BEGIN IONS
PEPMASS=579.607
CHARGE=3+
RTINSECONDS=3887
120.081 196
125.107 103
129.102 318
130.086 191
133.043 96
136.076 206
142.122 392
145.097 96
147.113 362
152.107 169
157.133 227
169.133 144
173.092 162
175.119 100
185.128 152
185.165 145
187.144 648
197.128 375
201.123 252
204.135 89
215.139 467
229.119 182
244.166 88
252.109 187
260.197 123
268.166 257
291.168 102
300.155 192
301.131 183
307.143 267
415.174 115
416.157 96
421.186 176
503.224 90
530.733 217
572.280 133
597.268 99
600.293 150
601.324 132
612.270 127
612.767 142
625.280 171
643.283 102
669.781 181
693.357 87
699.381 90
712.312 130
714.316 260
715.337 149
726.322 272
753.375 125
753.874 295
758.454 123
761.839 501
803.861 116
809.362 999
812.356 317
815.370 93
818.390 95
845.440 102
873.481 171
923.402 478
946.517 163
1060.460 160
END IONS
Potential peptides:
- LTALDYHNPSGFNC[Carbamidomethyl]K - almost certain
Molecular formula: C76H113N21O24S | Calculated mass: 1735.7988 Da | Intensity explained: 70% | Bonds covered: 13 of 14 | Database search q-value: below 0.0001 | From protein: RNA transcription, translation and transport factor protein (RTRAF, Q9CQE8) | Species: Mus musculus | Precursor neutral mass: 1735.799 Da | Stretches of unproven order: G11-F12
Labelled peaks: 147.113 y1, 307.143 y2, 421.186 y3, 625.280 y5, 712.312 y6, 809.362 y7, 923.402 y8, 1060.460 y9, 530.733 y9++, 612.270 y10++, 669.781 y11++, 726.322 y12++, 761.839 y13++, 812.356 y14++, 215.139 b2, 129.102 y1-H2O, 130.086 y1-NH3, 197.128 b2-H2O, 268.166 b3-H2O, 187.144 a2, 145.097 int. TA-CO, 157.133 int. AL-CO, 173.092 int. TA, 185.128 int. AL, 201.123 int. LD-CO, 229.119 int. LD, 252.109 int. HN, 300.155 int. ALD, 301.131 int. YH, 415.174 int. YHN, 416.157 int. DYH, 503.224 int. PSGFN, 120.081 immonium F, 133.043 immonium C(cam), 136.076 immonium Y, 612.767 y10++ iso1

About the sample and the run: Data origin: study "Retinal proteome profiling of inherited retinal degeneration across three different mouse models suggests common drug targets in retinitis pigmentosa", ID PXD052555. The biological source of the sample is Mus musculus. Conditions of this sample: material: retina; genotype: wild type; health: healthy; time: postnatal day 38; setting: dark rearing to postnatal day 28, then cyclic light rearing for 9 days; sex: female. Proteins were cut into peptides with trypsin. Spectra were recorded on Q Exactive using HCD fragmentation.